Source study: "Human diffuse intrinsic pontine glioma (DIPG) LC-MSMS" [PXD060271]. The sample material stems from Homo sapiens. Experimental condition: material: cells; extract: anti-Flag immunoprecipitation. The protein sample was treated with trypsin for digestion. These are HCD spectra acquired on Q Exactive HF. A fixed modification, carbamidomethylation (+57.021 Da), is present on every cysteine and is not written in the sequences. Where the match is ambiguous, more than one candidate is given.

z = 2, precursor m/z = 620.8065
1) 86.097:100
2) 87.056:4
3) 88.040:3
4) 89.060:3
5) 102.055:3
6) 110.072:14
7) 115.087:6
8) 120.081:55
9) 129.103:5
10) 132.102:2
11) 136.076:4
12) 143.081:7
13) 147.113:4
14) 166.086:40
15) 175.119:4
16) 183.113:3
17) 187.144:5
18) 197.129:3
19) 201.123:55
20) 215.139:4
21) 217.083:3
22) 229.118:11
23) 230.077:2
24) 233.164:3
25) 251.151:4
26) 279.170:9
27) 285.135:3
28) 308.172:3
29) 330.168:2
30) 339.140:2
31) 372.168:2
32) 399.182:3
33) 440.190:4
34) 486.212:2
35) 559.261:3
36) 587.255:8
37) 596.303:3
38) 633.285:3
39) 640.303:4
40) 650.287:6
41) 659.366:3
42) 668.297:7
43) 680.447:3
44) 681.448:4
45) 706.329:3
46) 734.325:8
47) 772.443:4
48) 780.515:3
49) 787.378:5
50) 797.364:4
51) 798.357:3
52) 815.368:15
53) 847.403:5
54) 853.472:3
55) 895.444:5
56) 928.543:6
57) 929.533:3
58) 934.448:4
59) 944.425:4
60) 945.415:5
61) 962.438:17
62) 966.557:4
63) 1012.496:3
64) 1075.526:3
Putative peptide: DLTNSHFFLF
How sure: 0.98
Other possibilities: none found
PTMs: none; Chemical formula: C60H81N13O16; Error: +4.9 ppm; Intensity explained: 75%; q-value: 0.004; Neutral mass: 1239.598 Da; Peptide ends: one end was not made by the enzyme; Residues the ladder does not order: D1-L2, N4-H6
Fragment annotation:
86.097	imm(L/I)
87.056	imm(N)
88.040	a1
110.072	imm(H)
120.081	imm(F)
166.086	y1
187.144	internal LT-28
197.129	internal LT-18
201.123	a2
215.139	internal LT
229.118	b2
279.170	y2
285.135	internal HF
330.168	b3
339.140	internal NSH
372.168	internal SHF
399.182	b7-18^2
440.190	internal TNSH
486.212	internal NSHF
640.303	a6
650.287	b6-18
668.297	b6
787.378	a7
797.364	b7-18
815.368	b7
934.448	a8
944.425	b8-18
945.415	b8-17
962.438	b8
1012.496	y8
1075.526	b9